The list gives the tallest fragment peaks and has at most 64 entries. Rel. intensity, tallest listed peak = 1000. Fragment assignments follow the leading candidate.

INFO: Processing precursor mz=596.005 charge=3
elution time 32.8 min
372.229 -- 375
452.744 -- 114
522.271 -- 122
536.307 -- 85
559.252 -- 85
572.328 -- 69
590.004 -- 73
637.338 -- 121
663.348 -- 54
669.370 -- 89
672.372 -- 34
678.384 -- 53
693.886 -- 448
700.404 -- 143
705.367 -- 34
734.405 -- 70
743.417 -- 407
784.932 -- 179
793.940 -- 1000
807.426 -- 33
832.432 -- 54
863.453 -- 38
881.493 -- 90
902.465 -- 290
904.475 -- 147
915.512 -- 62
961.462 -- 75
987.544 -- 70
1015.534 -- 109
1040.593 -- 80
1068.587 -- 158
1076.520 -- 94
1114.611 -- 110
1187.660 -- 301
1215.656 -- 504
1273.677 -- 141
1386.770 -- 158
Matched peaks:
372.23  y4
705.37  y6 +WF
915.51  y8 +PL
536.31  y9^2 +R
1273.68  y11 +SD
637.34  y11^2
1386.77  y12 +I
693.89  y12^2
743.42  y13^2 +V
793.94  y14^2 +T
572.33  y15^3 +K
784.93  b14^2
734.41  y13-18^2
590.00  precursor-18^3
Candidate peptides:
1) AKTVISDRPLWFPGAK, 99%
PTMs: none | Cleavages seen: 10 of 15 | Order not shown by the fragments: S6-D7, P9-L10, W11-F12, P13-G14, A15-K16

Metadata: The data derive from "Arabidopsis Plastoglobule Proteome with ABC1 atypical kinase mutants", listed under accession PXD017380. Sample origin: Arabidopsis thaliana. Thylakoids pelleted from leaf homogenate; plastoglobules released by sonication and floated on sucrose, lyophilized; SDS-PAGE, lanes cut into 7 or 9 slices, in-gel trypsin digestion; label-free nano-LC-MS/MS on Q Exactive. Conditions of this sample: strain: Col-0; time: 2.5 weeks growth; medium: soil, 16 hour photoperiod. The peptides come from proteins digested with trypsin. Data acquired on Q Exactive.